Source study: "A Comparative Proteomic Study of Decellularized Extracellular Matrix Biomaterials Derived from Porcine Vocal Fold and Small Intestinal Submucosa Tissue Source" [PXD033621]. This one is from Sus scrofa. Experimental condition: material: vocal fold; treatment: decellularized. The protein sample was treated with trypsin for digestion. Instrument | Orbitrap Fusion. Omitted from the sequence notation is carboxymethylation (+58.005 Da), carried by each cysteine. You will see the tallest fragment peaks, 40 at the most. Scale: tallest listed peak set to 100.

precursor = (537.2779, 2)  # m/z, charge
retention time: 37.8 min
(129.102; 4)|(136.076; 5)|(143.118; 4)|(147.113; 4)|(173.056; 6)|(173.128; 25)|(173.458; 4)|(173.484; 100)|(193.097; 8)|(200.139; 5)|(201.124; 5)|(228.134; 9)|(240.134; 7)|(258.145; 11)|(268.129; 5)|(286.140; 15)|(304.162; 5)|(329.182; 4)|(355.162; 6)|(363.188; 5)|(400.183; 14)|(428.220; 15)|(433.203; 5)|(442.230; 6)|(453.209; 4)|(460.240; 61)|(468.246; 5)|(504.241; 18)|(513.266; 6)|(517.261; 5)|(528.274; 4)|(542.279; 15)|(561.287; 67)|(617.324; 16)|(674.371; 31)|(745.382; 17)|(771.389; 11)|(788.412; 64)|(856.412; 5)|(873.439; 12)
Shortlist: {"DGLNITPSEK": "99%"}
Elemental formula: C45H76N12O18
Theoretical neutral mass: 1072.5401 Da
Bonds covered: 7 of 9
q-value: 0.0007
Annotation: 129.102 (y1-H2O) | 147.113 (y1) | 173.056 (b2) | 200.139 (internal LN-CO) | 228.134 (internal LN) | 258.145 (a3) | 268.129 (b3-H2O) | 286.140 (b3) | 329.182 (internal NIT) | 363.188 (y3) | 400.183 (b4) | 442.230 (y4-H2O) | 460.240 (y4) | 513.266 (b5) | 528.274 (prec-H2O(2+)) | 561.287 (y5) | 674.371 (y6) | 771.389 (y7-NH3) | 788.412 (y7)